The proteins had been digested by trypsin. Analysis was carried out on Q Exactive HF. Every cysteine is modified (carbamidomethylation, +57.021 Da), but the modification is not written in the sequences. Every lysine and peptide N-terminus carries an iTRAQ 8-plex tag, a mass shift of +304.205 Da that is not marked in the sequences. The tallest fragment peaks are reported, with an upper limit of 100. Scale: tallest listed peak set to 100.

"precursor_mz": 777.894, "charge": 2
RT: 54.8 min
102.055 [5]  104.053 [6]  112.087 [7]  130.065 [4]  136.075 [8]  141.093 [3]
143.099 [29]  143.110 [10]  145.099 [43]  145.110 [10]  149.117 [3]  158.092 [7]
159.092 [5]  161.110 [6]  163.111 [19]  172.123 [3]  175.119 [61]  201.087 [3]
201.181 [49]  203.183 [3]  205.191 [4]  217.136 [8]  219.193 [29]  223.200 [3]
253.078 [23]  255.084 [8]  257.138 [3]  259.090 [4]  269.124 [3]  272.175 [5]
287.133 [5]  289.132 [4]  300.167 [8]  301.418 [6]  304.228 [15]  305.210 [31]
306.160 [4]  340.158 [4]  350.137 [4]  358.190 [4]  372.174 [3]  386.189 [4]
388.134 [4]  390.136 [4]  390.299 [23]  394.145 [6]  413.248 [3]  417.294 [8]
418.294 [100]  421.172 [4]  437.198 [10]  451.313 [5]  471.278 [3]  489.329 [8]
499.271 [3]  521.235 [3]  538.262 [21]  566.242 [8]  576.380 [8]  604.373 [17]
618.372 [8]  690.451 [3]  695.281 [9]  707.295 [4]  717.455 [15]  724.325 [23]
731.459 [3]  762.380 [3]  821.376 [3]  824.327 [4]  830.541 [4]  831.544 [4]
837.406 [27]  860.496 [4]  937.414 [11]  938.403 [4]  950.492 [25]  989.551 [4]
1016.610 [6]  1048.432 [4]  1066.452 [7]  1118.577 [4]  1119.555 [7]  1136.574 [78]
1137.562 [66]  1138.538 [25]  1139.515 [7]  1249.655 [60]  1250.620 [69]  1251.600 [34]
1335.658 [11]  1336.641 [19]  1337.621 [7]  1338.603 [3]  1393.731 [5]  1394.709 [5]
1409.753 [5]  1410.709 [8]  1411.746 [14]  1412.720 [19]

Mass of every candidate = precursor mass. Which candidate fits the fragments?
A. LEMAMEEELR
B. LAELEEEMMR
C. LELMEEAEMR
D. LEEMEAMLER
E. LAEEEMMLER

Option B.

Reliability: confident
What each peak is: b1 at 418.294, y1 at 175.119, tag ion at 305.210, a1 at 390.299, y7 at 937.414, y3 at 437.198, y5 at 695.281, b2 at 489.329, y4 at 566.242, b3 at 618.372, y8 at 1066.452, imm. R-NH3 at 112.087, y1-NH3 at 158.092, imm. M at 104.053, imm. E at 102.055, b7 at 1118.577, y8-H2O at 1048.432, y2 at 306.160, y2-NH3 at 289.132, b5 at 860.496, b6 at 989.551, y6 at 824.327, int. EEE at 388.134, int. ELE at 372.174, b4 at 731.459